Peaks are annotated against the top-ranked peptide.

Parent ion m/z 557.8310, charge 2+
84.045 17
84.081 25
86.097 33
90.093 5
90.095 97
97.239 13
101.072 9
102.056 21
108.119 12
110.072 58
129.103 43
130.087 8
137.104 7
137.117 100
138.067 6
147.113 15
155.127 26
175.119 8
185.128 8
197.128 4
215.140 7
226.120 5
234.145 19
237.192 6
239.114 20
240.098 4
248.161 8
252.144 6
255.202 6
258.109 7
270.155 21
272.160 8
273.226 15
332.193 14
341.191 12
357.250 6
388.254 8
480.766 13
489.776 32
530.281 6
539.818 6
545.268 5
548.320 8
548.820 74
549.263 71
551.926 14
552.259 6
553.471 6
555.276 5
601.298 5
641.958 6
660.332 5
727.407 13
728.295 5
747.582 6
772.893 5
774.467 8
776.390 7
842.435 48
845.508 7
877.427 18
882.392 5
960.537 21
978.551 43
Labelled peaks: imm(L/I) at 86.097, y(1)-H2O+ at 137.117, y(1)+ at 155.127, y(2)-H2O+ at 252.144, y(2)+ at 270.155, b(2)+ at 273.226, y(3)+ at 341.191, b(3)+ at 388.254, b(9)++ at 480.766, y(9)++ at 489.776, precursor-H2O++ at 548.820, y(7)+ at 727.407, b(7)+ at 774.467, y(8)+ at 842.435, b(8)+ at 845.508, b(9)+ at 960.537, y(9)+ at 978.551
First choice: K(+8.01)K(+8.01)DSSVLADK(+8.01), 0.99
Elemental formula: C28[13C]18H83N7[15N]6O17 | Calculated monoisotopic mass: 1113.6456 Da | Explained intensity: 42% | Bonds covered: 6 of 9 | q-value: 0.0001 | Protein's organism: Drosophila melanogaster

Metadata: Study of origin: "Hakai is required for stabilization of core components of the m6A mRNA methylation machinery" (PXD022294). Species sampled: Drosophila melanogaster. The sample: strain: S2R+; material: cells; silac mix: Hakai knockdown (heavy) vs lacZ control knockdown (light), forward. Digestion of the proteins employed trypsin. Fragmentation by HCD; spectra measured on Q Exactive Plus.